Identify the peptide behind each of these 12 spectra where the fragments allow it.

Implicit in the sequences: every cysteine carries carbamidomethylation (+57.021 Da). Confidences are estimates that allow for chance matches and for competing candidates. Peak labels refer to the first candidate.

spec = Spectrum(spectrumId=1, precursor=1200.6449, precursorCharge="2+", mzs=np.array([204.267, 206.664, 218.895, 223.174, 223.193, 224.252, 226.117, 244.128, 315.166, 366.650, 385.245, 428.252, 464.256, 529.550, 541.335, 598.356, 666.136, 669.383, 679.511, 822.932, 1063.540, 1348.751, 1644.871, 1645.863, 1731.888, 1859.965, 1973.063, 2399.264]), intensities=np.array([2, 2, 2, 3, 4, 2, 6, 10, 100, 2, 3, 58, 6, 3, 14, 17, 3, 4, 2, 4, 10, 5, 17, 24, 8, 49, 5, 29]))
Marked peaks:
315.166 → b3
428.252 → b4
1859.965 → y19
1645.863 → y16 isotope
1644.871 → y16
598.356 → b6
541.335 → b5
1063.540 → y10
244.128 → b2
1731.888 → y17
464.256 → y4
226.117 → b2-H2O
1973.063 → y20
669.383 → b7
822.932 → y16++
Proposed peptide: [+43.0058]-SIALIGASPEAGKVGNSVLESMVK (40%)

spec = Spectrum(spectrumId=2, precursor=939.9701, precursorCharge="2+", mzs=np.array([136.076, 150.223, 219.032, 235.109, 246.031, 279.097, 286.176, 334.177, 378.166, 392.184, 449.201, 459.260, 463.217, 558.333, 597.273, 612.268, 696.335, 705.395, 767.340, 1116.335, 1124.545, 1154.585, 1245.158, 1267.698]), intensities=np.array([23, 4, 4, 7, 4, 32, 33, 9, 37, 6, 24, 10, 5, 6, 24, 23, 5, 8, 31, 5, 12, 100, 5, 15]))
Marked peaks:
1154.585 → y10
378.166 → b3
279.097 → b2
597.273 → y5
449.201 → int(DVYA)
136.076 → Y immonium
612.268 → b5
1267.698 → y11
459.260 → int(IPTF)
334.177 → int(VYA)
705.395 → int(PTFIVF)
235.109 → int(YA)
558.333 → int(PTFIV)
696.335 → y6
Proposed peptide: YDVYAIPTFIVFMN[+0.9840]GK (70%)

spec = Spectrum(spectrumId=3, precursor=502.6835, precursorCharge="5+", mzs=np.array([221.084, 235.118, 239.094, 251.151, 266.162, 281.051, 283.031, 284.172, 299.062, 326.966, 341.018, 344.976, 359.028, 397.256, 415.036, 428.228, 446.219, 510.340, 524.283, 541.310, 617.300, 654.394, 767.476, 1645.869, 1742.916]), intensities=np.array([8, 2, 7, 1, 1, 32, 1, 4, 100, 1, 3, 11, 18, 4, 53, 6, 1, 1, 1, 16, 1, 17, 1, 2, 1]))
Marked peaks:
654.394 → b5
541.310 → b4
428.228 → b3
284.172 → y2
397.256 → y3
1645.869 → y13
266.162 → y2-H2O
767.476 → b6
524.283 → b4-NH3
1742.916 → y14
510.340 → y4
Proposed peptide: [+43.0058]-RLDLIIPHERLEEVNEILHK (40%)

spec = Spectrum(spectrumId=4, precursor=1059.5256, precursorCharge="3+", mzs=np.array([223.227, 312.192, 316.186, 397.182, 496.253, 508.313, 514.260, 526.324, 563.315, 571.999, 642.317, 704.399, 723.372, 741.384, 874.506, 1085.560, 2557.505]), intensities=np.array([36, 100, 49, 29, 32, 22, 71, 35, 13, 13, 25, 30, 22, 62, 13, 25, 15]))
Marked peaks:
312.192 → int(TPL)
514.260 → b7
741.384 → b9
316.186 → y3
526.324 → y5
496.253 → b7-H2O
397.182 → b6-H2O
642.317 → b8
508.313 → y5-H2O
723.372 → b9-H2O
Proposed peptide: GAAGSAVQVMNVM[+15.9949]FGYEETEGLKYTPLTPV isolated at M+1 (45%); alternatively GAAGSAVQVM[+15.9949]NVMFGYEETEGLKYTPLTPV isolated at M+1 (10%)
The doubt is over which residue is modified.

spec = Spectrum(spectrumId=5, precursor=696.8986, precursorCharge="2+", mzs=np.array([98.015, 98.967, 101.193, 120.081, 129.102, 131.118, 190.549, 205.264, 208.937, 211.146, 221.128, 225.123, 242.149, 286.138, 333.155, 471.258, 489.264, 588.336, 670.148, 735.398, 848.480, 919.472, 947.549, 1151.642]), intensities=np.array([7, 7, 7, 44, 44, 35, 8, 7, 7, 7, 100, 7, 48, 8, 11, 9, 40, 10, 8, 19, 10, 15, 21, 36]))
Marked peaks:
242.149 → b2
120.081 → F immonium
129.102 → y1-H2O
489.264 → y4
1151.642 → y10
947.549 → y8
735.398 → y6
333.155 → int(QGF)
588.336 → y5
848.480 → y7
471.258 → y4-H2O
286.138 → int(K[+42.0106]D)
225.123 → b2-NH3
Proposed peptide: IQGFVIFVK[+42.0106]DGK (85%)
Mods: acetylation on K9
Share of listed intensity explained: 60%
Bond coverage: 6 of 11
Order taken from the database: I1-Q2, G3-F4, K9-K12

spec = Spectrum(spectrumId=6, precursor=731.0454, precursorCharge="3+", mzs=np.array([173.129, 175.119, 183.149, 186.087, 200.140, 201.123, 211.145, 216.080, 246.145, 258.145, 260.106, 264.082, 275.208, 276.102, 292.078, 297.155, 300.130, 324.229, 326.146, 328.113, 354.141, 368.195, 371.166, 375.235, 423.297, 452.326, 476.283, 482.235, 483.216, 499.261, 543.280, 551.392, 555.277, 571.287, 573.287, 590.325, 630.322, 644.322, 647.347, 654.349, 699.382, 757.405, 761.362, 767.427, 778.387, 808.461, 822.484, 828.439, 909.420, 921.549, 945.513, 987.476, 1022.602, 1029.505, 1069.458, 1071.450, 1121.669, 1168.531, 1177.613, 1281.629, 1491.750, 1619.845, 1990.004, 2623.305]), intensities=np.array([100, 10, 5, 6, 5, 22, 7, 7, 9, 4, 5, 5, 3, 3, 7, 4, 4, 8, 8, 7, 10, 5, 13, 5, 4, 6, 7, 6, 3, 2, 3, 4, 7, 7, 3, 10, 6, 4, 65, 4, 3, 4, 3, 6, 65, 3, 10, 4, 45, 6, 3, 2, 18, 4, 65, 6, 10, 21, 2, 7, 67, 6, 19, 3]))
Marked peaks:
173.129 → a2
1491.750 → y13
647.347 → y6
778.387 → y7
1069.458 → y9
909.420 → y8
201.123 → b2
1168.531 → y10
1990.004 → y19
1022.602 → b11
175.119 → y1
590.325 → y5
1121.669 → b12
324.229 → int(PLL)
211.145 → int(PL)
476.283 → y4
571.287 → b7
292.078 → int(CM)
1619.845 → y14
186.087 → int(AN)
482.235 → b6-H2O
452.326 → int(KPLL)
630.322 → y6-NH3
260.106 → int(VC)
200.140 → int(AK)
183.149 → int(PL-CO)
264.082 → int(CM-CO)
375.235 → y3
368.195 → b5-H2O
258.145 → b3
297.155 → b4-H2O
300.130 → int(GGAN)
423.297 → int(PLLV)
761.362 → y7-NH3
483.216 → b6-NH3
699.382 → b8
Proposed peptide: SLGGANAKPLLVCMMGNTSLR isolated at M+1 (99%)
Mods: only the fixed ones
Share of listed intensity explained: 81%
Bond coverage: 13 of 20
Order taken from the database: S1-L2, G4-A7, P9-L11, S19-L20

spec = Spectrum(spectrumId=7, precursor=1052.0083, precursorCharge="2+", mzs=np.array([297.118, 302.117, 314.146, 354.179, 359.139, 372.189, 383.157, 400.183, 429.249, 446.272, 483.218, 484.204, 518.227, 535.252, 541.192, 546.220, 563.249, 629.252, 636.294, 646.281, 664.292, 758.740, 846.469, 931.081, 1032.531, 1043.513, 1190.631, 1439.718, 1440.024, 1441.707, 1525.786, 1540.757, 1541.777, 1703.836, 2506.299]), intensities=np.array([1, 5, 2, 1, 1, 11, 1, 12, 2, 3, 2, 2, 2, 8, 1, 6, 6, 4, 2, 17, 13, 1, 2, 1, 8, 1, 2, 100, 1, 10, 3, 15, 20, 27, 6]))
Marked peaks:
1439.718 → y13
1703.836 → y15
646.281 → b6-H2O
1540.757 → y14
664.292 → b6
400.183 → b4
372.189 → a4
1032.531 → y10
535.252 → a5
563.249 → b5
546.220 → b5-NH3
446.272 → y4
636.294 → a6
846.469 → y8
429.249 → y4-NH3
383.157 → b4-NH3
Proposed peptide: N[+0.9840]GNIYTPYFADSALEGITR (40%); alternatively NGN[+0.9840]IYTPYFADSALEGITR (30%)
The doubt is over which residue is modified.

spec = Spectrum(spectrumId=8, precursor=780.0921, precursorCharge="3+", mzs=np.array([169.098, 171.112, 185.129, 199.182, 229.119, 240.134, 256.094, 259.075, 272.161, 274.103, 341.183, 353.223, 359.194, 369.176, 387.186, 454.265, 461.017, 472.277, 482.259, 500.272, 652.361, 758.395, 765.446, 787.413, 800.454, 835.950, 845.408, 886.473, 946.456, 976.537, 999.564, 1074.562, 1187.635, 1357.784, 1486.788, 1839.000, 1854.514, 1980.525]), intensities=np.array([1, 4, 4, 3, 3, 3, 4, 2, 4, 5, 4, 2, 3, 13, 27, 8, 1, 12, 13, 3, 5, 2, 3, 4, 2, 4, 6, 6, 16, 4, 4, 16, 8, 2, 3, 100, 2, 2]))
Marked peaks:
1839.000 → y17
387.186 → b4
946.456 → y9
1074.562 → y10
369.176 → b4-H2O
482.259 → b5-H2O
472.277 → a5
1187.635 → y11
845.408 → y8
652.361 → int(PAALEK[+42.0106])
274.103 → int(GTD)
185.129 → int(AL)
256.094 → int(GTD-H2O)
835.950 → y15++
272.161 → b3
171.112 → b2
976.537 → y18++
1486.788 → y13
359.194 → a4
500.272 → b5
240.134 → int(PAA)
229.119 → int(DL)
169.098 → int(PA)
Proposed peptide: LGTDLPAALEK[+42.0106]LKTSVEGNSPR (85%)
Mods: acetylation on K11
Share of listed intensity explained: 85%
Bond coverage: 10 of 21
Order taken from the database: L1-G2, P6-A7, A8-L9, E10-K11, S15-R22

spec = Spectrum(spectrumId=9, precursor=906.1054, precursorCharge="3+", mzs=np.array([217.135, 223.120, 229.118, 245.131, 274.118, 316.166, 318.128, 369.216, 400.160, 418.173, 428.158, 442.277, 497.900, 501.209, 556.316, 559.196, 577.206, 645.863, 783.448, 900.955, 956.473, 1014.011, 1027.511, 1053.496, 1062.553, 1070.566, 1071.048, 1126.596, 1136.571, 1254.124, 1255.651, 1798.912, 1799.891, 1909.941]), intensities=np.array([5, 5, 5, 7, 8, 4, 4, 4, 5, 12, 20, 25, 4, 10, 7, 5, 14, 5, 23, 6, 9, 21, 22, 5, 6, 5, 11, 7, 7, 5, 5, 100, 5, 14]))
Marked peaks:
1798.912 → y16
442.277 → y4
783.448 → y7
1027.511 → y9
1014.011 → y18++
428.158 → b4-H2O
577.206 → b5
1909.941 → y17-H2O
274.118 → int(SW)
245.131 → int(MI)
1126.596 → y10
556.316 → y5
559.196 → b5-H2O
217.135 → int(MI-CO)
1070.566 → y19++
229.118 → int(VE)
316.166 → int(PFA)
318.128 → int(WM)
Proposed peptide: N[+0.9840]GSWMIVEPFANDKVEDNLNPLGR (90%)
Mods: deamidation on N1
Share of listed intensity explained: 74%
Bond coverage: 8 of 23
Order taken from the database: N1-M5, V7-E8, P9-K14, E16-D17, N18-L19, P21-R24

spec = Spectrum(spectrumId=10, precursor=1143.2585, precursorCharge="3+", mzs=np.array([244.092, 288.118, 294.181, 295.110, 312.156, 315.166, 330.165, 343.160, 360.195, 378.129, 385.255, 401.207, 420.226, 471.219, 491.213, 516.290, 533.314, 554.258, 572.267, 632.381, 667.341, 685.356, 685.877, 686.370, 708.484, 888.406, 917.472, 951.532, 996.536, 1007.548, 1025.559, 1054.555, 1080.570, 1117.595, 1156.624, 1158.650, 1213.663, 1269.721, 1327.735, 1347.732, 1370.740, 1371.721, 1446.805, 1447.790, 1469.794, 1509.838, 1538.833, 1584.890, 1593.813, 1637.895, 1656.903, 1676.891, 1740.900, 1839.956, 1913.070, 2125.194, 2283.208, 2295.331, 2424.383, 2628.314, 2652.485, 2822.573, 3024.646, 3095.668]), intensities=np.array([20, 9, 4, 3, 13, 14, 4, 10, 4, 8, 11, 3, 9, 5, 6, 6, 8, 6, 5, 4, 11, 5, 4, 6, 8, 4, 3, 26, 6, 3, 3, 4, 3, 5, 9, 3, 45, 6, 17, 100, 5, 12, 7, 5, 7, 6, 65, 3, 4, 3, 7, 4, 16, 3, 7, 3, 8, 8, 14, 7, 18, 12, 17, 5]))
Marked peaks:
1347.732 → y12
951.532 → y8
244.092 → b3
1740.900 → y15
315.166 → a4
667.341 → b7-H2O
343.160 → b4
2628.314 → y23
1446.805 → y13
554.258 → b6-H2O
471.219 → b5
685.356 → b7
572.267 → b6
294.181 → y2
1593.813 → y14
632.381 → y5-H2O
1839.956 → y16
1007.548 → b10-H2O
1025.559 → b10
1080.570 → y9
Proposed peptide: AGDVQTILNLMTDDVVFM[+15.9949]VPGLEPFGKEVFK isolated at M+2 (90%)
Mods: oxidation on M18
Share of listed intensity explained: 38%
Bond coverage: 15 of 30
Order taken from the database: A1-D3, N9-L10, M11-V15, P20-L22, P24-V29, F30-K31

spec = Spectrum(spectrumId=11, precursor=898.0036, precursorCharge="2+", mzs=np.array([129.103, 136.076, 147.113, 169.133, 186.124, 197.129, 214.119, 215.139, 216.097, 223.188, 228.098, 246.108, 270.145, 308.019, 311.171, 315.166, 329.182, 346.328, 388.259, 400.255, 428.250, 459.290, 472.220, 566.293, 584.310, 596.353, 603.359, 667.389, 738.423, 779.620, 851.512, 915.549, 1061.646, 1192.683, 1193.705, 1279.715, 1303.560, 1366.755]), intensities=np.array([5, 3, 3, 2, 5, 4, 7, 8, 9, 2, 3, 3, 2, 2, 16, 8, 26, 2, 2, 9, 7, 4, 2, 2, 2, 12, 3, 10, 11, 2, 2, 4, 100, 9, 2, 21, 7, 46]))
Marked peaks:
1061.646 → y11
1366.755 → y14
329.182 → b3
1279.715 → y13
311.171 → b3-H2O
596.353 → y6
738.423 → y8
667.389 → y7
216.097 → int(TN)
400.255 → a4
1192.683 → y12
215.139 → b2
315.166 → int(TNV)
214.119 → int(NV)
428.250 → b4
186.124 → int(NV-CO)
129.103 → y1-H2O
459.290 → y5
197.129 → b2-H2O
147.113 → y1
603.359 → int(PLLAAH)
584.310 → b6-H2O
388.259 → y4
851.512 → y9
Proposed peptide: ITNVSSMPLLAAHAAGLK isolated at M+1 (99%)
Mods: none
Share of listed intensity explained: 90%
Bond coverage: 13 of 17
Order taken from the database: I1-T2, P8-L9, A15-L17

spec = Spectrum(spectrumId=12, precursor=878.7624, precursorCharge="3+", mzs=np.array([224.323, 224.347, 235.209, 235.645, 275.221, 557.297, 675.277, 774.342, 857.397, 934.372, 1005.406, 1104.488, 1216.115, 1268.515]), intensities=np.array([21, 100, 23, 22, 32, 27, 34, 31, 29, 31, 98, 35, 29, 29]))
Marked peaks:
1005.406 → y9
1104.488 → y10
675.277 → y6
934.372 → y8
774.342 → y7
Proposed peptide: ISAGKDPMGLAAAALYVACVMN[-17.0265]GENK (20%); alternatively ISAGKDPMGLAAAALYVACVMNGEN[-17.0265]K (20%)
The doubt is over which residue is modified.

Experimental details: Sample organism: Nitrososphaera viennensis EN76. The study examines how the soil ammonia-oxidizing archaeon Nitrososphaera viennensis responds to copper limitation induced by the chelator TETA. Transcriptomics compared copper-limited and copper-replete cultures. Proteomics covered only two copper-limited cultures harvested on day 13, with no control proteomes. For digestion, trypsin was used. The mass spectrometer used for acquisition was Q Exactive Plus. Where isotope peaks gave a fragment's charge, it was converted to its singly charged m/z.